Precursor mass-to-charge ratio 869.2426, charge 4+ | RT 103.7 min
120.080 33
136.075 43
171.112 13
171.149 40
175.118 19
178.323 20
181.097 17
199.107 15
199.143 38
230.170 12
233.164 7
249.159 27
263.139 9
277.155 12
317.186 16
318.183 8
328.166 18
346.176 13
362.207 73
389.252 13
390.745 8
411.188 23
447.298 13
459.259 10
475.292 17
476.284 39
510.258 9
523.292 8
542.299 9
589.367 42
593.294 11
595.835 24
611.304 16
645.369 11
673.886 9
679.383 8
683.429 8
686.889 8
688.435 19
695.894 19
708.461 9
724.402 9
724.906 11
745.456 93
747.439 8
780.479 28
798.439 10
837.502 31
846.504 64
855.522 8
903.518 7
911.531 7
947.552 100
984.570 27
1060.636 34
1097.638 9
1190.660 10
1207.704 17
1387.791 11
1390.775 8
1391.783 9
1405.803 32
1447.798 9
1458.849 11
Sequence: VVYIFGPPVK(+229.16)EPPTDVTPTFLTTGVLSTLR, 99%
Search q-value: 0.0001
Precursor neutral mass: 3472.941 Da
Residues the ladder does not order: F5-G6, P7-E11, P12-T17, P18-T19, T28-L29
Fragment assignments: 120.080 = imm F | 136.075 = imm Y | 171.112 = int PT-CO | 171.149 = a2 | 175.118 = y1 | 181.097 = int PT-H2O | 199.107 = int PT | 199.143 = b2 | 230.170 = tag ion | 249.159 = int YI-CO | 263.139 = int VY | 277.155 = int YI | 318.183 = int IFG | 328.166 = int PTF-H2O | 346.176 = int PTF | 362.207 = b3 | 389.252 = y3 | 411.188 = int PPTD | 447.298 = a4 | 459.259 = y4-NH3 | 475.292 = b4 | 476.284 = y4 | 510.258 = int PPTDV | 523.292 = int VYIF | 589.367 = y5 | 611.304 = int PPTDVT | 679.383 = b6 | 683.429 = int PVK(+229.16)E | 688.435 = y6 | 745.456 = y7 | 780.479 = int PPVK(+229.16)E | 846.504 = y8 | 947.552 = y9 | 1060.636 = y10 | 1207.704 = y11 | 1387.791 = y13-H2O | 1405.803 = y13 | 1458.849 = b11

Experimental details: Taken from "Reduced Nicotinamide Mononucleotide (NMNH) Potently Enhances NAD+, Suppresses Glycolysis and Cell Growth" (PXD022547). Organism(s): Homo sapiens. Sample conditions: material: cultured cells. Peptides were produced with trypsin as the protease. Fragmentation by HCD; spectra measured on Orbitrap Fusion Lumos.